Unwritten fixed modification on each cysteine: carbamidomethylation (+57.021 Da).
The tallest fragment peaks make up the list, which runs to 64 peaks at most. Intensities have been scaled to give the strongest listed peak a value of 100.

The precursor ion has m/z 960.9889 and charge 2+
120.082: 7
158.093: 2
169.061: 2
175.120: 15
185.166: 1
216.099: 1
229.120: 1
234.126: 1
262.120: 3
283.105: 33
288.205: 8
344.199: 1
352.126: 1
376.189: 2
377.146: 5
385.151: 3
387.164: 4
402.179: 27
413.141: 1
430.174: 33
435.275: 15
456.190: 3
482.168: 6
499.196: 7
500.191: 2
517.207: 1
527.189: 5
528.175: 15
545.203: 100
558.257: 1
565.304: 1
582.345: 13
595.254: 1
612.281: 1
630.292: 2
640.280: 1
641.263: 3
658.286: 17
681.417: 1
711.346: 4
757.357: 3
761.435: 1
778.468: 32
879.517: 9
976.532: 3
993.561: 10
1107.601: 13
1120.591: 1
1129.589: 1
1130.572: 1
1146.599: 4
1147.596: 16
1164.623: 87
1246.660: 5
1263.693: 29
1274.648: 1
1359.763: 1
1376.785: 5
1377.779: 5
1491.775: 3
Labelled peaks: 175.120 is y1 +R; 288.205 is y2 +I; 435.275 is y3 +F; 582.345 is y4 +F; 681.417 is y5 +V; 778.468 is y6 +P; 879.517 is y7 +T; 993.561 is y8 +N; 1107.601 is y9 +N; 1164.623 is y10 +G; 1263.693 is y11 +V; 1376.785 is y12 +L; 169.061 is b2 +[Glu->pyro-Glu]-EG; 283.105 is b3 +N; 430.174 is b4 +F; 545.203 is b5 +D; 658.286 is b6 +L; 757.357 is b7 +V; 158.093 is y1-NH3; 761.435 is y6-NH3; 976.532 is y8-NH3; 1146.599 is y10-H2O; 1147.596 is y10-NH3; 1246.660 is y11-NH3; 1359.763 is y12-NH3; 527.189 is b5-H2O; 528.175 is b5-NH3; 640.280 is b6-H2O; 641.263 is b6-NH3; 402.179 is a4; 517.207 is a5; 630.292 is a6; 216.099 is internal-NT; 229.120 is internal-DL; 234.126 is internal-NF-CO; 262.120 is internal-NF; 344.199 is internal-PVF; 376.189 is internal-FDL; 377.146 is internal-NFD; 387.164 is internal-GNNT; 120.082 is Imm-F; 1377.779 is y12 13C
Call: [Glu->pyro-Glu]-EGNFDLVGNNTPVFFIR
ID confidence: 75%
Close rivals: something unlisted (25%)
Observed mass: 1919.963 Da

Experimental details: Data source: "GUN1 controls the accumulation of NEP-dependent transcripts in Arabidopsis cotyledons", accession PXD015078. Species: Arabidopsis thaliana. Sample conditions: strain: Col-0; genotype: wild type; material: seedlings (cotyledons); treatment: lincomycin; time: 6 days after sowing; extract: soluble protein fraction. Proteins were cut into peptides with trypsin. MS/MS acquired on Q Exactive.